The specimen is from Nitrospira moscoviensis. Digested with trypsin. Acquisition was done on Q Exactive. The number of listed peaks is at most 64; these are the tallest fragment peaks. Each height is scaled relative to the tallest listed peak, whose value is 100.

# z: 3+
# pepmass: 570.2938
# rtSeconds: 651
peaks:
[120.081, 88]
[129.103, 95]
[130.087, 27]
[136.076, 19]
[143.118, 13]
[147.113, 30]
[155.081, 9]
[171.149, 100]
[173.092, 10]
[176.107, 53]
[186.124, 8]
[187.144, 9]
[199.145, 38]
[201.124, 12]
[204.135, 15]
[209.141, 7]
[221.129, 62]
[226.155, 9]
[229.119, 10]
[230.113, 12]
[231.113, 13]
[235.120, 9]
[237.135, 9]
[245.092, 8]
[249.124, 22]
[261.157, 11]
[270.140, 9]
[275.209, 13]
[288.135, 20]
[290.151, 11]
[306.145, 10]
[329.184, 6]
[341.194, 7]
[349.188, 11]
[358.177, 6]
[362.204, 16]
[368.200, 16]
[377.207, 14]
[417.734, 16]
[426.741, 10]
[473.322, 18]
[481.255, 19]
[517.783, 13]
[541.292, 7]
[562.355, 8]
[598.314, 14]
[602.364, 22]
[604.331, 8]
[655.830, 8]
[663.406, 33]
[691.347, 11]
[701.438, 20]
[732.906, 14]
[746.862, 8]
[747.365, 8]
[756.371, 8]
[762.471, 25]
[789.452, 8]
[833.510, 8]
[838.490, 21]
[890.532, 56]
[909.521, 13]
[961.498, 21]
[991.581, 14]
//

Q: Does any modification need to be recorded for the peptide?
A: Negative.

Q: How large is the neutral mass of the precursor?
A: (m/z − 1.00728) × 3 = 1707.860 Da.

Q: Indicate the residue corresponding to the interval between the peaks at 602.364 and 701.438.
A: The gap comes to 99.074. The residue that fits is valine (V), residue mass 99.068.

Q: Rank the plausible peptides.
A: VVEADNGDAHVELRGK
Assignment confidence: very strong
Close rivals: -

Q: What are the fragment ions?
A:
m/z 129.103: y1-H2O
m/z 130.087: y1-NH3
m/z 147.113: y1
m/z 171.149: a2
m/z 186.124: y2-H2O
m/z 199.145: b2
m/z 204.135: y2
m/z 473.322: y4
m/z 541.292: y10++
m/z 598.314: y11++
m/z 602.364: y5
m/z 655.830: y12++
m/z 691.347: y13++
m/z 701.438: y6
m/z 746.862: y14-H2O++
m/z 747.365: y14-H2O++ 13C
m/z 838.490: y7
m/z 909.521: y8

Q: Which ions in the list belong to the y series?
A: y1, y2, y4, y5, y6, y7, y8, y10, y11, y12 and y13.

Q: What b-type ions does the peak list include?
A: b2.

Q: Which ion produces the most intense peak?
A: m/z 171.149, ion a2, the first 2 residues (VV), charge 1+, minus CO.

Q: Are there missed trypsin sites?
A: 1, located after R14.